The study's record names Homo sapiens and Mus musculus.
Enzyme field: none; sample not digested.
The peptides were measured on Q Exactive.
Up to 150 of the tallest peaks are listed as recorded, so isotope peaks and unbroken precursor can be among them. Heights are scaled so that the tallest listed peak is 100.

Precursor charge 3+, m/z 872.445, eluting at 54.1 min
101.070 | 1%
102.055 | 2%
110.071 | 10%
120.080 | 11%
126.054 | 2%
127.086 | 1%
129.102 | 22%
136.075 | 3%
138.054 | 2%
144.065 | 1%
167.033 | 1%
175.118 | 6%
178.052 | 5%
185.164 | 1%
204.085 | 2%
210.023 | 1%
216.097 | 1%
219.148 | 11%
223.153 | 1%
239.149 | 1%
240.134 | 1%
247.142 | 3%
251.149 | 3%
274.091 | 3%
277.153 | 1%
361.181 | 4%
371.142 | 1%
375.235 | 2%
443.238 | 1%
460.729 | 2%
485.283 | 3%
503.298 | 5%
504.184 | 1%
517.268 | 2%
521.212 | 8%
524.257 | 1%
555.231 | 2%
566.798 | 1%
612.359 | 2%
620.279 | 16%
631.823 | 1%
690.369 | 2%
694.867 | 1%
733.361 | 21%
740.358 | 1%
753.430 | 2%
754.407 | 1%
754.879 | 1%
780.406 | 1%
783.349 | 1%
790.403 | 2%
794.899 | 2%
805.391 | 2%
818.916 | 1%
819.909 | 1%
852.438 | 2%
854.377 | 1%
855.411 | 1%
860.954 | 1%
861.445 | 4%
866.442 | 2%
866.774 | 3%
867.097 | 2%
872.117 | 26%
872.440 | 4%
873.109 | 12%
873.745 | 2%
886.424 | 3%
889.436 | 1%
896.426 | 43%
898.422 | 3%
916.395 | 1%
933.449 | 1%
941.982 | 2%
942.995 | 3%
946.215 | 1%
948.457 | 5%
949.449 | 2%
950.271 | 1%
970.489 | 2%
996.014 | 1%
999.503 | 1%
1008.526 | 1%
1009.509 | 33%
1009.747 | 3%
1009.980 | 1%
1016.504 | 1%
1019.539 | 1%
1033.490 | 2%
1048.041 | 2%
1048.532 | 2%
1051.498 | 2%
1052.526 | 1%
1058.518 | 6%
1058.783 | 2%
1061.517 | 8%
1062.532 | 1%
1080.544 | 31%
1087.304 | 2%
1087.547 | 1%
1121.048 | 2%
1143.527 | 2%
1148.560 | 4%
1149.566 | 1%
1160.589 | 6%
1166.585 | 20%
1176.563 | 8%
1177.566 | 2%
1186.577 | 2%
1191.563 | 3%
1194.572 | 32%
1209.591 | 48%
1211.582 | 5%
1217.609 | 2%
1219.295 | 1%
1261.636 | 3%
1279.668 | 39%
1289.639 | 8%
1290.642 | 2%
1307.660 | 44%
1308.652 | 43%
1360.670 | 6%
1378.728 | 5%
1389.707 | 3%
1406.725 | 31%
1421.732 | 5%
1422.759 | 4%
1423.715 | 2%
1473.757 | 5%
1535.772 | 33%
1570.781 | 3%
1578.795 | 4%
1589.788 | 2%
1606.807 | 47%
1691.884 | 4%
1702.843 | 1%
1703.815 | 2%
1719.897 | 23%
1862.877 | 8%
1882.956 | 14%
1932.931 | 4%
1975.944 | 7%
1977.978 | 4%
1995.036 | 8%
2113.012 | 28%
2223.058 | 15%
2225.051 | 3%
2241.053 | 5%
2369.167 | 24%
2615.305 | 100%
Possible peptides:
1. FVKQHLC[Carbamidomethyl]GSHLVEALYLVC[Carbamidomethyl]GER [0.99]
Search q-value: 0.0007
From protein: Insulin-2 (Ins2, P01326)
Location: 25-46
Taxon: Mus musculus
Stretches of unproven order: F1-V2, S9-H10, G20-E21
Ion assignments: y1 175.118, y3 361.181, y4 521.212, y5 620.279, y6 733.361, y7 896.426, y8 1009.509, y9 1080.544, y10 1209.591, y12 1421.732, y15 1702.843, y16 1862.877, y17 1975.944, y18 2113.012, y19 2241.053, y19++ 1121.048, y20 2369.167, b2 247.142, b3 375.235, b4 503.298, b6 753.430, b8 970.489, b10 1194.572, b11 1307.660, b12 1406.725, b13 1535.772, b14 1606.807, b15 1719.897, b16 1882.956, b16++ 941.982, b18++ 1048.041, y4-NH3 504.184, y10-H2O 1191.563, y19-H2O 2223.058, b4-H2O 485.283, b10-H2O 1176.563, b11-H2O 1289.639, b12-NH3 1389.707, b12-H2O++ 694.867, b14-NH3 1589.788, b14-H2O++ 794.899, a2 219.148, a10 1166.585, a11 1279.668, a12 1378.728, precursor-H2O+++ 866.442, precursor-NH3+++ 866.774, precursor+++ 872.440, precursor 2615.305, HL-CO internal 223.153, HL internal 251.149, LY internal 277.153, imm Q 101.070, imm E 102.055, imm H 110.071, imm F 120.080, imm Y 136.075, b10-H2O isotope 1177.566, b11-H2O isotope 1290.642, b11 isotope 1308.652